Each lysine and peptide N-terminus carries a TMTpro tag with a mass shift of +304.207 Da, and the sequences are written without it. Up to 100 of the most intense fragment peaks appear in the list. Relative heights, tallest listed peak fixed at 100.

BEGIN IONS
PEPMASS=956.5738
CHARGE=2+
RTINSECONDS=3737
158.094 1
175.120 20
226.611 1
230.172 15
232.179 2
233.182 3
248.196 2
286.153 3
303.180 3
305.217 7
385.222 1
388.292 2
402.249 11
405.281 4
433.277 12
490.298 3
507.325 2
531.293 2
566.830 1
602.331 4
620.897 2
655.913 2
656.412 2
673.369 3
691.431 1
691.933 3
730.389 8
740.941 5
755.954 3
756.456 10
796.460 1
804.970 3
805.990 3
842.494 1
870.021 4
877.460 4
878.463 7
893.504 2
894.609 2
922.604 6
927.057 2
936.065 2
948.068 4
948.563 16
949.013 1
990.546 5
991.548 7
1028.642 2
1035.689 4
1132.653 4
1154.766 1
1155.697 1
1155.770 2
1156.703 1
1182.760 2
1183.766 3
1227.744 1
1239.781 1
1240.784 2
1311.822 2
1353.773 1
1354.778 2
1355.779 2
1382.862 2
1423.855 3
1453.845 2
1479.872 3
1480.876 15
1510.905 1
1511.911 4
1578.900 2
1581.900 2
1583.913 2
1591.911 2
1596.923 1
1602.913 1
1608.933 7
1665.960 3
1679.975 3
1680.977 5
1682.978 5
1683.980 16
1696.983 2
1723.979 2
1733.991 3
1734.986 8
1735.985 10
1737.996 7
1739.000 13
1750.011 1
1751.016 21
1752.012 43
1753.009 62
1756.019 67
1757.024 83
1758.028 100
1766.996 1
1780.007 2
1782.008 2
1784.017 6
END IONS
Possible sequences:
1) QGKLFGAAEVQR [high]
PTMs: only the fixed ones; Formula: C73[13C]14H144N20[15N]4O23; Precursor error: +7.5 ppm; Share of listed intensity explained: 17%; Bonds covered: 11 of 11; Protein match: Spectrin alpha chain, non-erythrocytic 1 (Sptan1, P16546); Observed mass: 1911.133 Da; Order not fixed by the main ion series: none
Ions assigned:
175.120: y(1)+
303.180: y(2)+
402.249: y(3)+
531.293: y(4)+
602.331: y(5)+
673.369: y(6)+
730.389: y(7)+
877.460: y(8)+
990.546: y(9)+
1479.872: y(11)+
433.277: b(1)+
490.298: b(2)+
922.604: b(3)+
1035.689: b(4)+
1182.760: b(5)+
1239.781: b(6)+
655.913: b(7)++
691.431: b(8)++
1510.905: b(9)+
755.954: b(9)++
158.094: y(1)-NH3+
286.153: y(2)-NH3+
385.222: y(3)-NH3+
405.281: a(1)+
894.609: a(3)+
1154.766: a(5)+
948.068: p-NH3++
305.217: tag ion
656.412: b(7)++ M+1
1155.770: a(5)+ M+1

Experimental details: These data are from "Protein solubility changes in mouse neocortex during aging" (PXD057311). organism=Mus musculus. Experimental condition: run type: fraction series; material: neocortex; fraction: basic pH fraction 20. The proteins had been digested by trypsin. Instrument and fragmentation method: Orbitrap Exploris 480, HCD.